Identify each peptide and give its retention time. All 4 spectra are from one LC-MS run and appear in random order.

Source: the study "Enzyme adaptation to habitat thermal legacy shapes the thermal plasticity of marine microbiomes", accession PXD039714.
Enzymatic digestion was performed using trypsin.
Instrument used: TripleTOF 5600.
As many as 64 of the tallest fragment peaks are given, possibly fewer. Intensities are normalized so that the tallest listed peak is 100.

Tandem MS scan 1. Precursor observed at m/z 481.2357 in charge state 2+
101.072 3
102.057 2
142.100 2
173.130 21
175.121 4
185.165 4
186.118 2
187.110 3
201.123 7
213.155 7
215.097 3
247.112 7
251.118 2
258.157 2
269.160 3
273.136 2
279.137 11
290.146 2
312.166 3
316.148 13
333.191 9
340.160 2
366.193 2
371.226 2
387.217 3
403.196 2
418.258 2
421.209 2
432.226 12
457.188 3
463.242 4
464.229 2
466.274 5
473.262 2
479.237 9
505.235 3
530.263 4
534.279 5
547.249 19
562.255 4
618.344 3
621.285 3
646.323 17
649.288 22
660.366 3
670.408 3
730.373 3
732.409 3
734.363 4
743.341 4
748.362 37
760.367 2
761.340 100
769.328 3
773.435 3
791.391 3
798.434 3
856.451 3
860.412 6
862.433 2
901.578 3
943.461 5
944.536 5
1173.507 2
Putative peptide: TVDVDAADR 0.99
Matched peaks:
761.340  y7
173.130  a2
547.249  y5
646.323  y6
316.148  b3
432.226  y4
201.123  b2
860.412  y8
743.341  y7-H2O
175.121  y1
769.328  b8-H2O
290.146  y2
tR = 26.1 min

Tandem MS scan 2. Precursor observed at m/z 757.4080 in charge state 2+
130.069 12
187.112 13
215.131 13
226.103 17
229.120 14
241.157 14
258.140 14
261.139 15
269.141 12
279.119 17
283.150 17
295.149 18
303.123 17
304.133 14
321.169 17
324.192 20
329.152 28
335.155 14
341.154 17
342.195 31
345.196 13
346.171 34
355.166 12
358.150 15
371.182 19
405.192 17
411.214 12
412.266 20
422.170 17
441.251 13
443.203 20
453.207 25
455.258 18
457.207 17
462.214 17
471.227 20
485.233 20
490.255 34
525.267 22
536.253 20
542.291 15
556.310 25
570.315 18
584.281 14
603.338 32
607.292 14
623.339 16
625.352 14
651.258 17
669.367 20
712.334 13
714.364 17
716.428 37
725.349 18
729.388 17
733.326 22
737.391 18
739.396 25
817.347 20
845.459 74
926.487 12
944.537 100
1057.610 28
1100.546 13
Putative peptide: VDNQLVEIIDVEK 0.99
Matched peaks:
944.537  y8
845.459  y7
716.428  y6
490.255  y4
603.338  y5
329.152  b3
1057.610  y9
471.227  internal DNQL
669.367  b6
457.207  b4
258.140  y2-H2O
187.112  a2
tR = 138.7 min

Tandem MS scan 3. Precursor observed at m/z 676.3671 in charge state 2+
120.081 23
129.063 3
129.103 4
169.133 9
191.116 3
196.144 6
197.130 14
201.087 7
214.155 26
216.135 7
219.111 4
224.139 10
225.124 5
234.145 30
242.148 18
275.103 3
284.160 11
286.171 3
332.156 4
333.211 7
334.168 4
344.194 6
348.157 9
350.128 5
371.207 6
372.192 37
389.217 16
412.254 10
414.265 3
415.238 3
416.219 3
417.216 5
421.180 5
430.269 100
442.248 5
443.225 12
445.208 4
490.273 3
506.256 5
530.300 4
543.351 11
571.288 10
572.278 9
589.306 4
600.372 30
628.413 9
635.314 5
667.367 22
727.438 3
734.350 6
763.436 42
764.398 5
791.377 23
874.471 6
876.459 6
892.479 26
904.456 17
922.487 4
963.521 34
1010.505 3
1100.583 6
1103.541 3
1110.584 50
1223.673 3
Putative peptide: QLFAEYGLPVSK 0.99
Matched peaks:
430.269  y4
1110.584  y10
763.436  y7
372.192  b3-NH3
963.521  y9
600.372  y6
234.145  y2
892.479  y8
214.155  a2
791.377  b7-H2O
120.081  imm. F
667.367  prec-H2O²⁺
242.148  b2
904.456  b8-H2O
389.217  b3
197.130  internal PV
443.225  b4-NH3
284.160  internal PVS
543.351  y5
571.288  b5-H2O
224.139  b2-H2O
412.254  y4-H2O
572.278  b5-NH3
348.157  internal FAE
169.133  internal PV-CO
201.087  internal AE
333.211  y3
216.135  y2-H2O
874.471  y8-H2O
734.350  b6-H2O
371.207  b3-H2O
1100.583  b10-H2O
225.124  b2-NH3
442.248  b4-H2O
129.103  y1-H2O
589.306  b5
219.111  internal FA
1223.673  y11
191.116  internal FA-CO
tR = 126.8 min

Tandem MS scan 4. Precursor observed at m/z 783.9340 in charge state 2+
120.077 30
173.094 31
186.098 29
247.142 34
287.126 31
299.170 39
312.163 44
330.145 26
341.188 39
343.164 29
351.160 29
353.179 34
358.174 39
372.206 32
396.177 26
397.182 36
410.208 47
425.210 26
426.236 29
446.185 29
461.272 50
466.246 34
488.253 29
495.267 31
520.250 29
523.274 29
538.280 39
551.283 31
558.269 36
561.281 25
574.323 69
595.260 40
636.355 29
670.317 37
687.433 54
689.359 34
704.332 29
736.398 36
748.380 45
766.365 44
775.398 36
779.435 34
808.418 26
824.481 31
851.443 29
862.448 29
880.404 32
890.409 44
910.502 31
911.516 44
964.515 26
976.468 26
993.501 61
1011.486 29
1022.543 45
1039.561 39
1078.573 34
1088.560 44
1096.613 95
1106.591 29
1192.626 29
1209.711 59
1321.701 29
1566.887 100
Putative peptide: ATGQLGQSHLLSQVK 0.99
Matched peaks:
1096.613  y10
993.501  b10
1209.711  y11
687.433  y6
461.272  y4
1022.543  y9-NH3
911.516  y8
299.170  internal GQL
358.174  b4
173.094  b2
488.253  b10-H2O²⁺
1321.701  b13
1106.591  b11
976.468  b10-NH3
tR = 85.9 min